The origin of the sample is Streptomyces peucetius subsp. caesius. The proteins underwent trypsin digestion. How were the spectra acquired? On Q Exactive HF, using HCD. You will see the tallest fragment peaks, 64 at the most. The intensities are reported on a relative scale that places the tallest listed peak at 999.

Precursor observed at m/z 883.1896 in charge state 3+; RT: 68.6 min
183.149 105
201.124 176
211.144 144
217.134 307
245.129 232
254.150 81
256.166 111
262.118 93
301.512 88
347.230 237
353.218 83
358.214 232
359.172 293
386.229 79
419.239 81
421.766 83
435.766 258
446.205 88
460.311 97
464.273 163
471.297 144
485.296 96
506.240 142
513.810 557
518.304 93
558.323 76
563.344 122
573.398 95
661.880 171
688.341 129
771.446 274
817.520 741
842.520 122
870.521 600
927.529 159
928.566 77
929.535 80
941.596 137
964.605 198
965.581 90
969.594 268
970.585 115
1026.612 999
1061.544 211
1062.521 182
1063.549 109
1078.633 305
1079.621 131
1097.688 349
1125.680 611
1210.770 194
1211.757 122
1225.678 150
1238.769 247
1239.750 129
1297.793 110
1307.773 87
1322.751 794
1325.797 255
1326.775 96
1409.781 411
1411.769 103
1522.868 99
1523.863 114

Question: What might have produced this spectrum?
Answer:
1) VYRVPVGVVGVISPFNFPFLLSIK (firm, 99%)

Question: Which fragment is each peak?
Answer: {"1026.61": "b10", "1322.75": "y11", "817.52": "y7", "1125.68": "b11", "870.52": "b8", "513.81": "b10++", "1409.78": "y12", "1097.69": "a11", "1078.63": "y9", "359.17": "int PFN", "771.45": "b7", "969.59": "b9", "435.77": "b8++", "1325.80": "b13", "1238.77": "b12", "347.23": "y3", "245.13": "b2-H2O", "358.21": "int PFL", "1210.77": "a12", "201.12": "int IS", "661.88": "y11++", "471.30": "int PFLL", "506.24": "int PFNF", "941.60": "a9", "563.34": "b11++", "1523.86": "y13 M+1", "256.17": "int VGV", "1297.79": "a13", "1522.87": "y13", "460.31": "y4", "485.30": "b9++", "573.40": "y5", "262.12": "int FN", "518.30": "b4", "446.21": "int SPFN", "1307.77": "b13-H2O", "353.22": "int VPVG", "419.24": "b3", "254.15": "int PVG", "386.23": "b7++"}

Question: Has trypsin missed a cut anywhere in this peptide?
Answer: Yes, 1: after R3.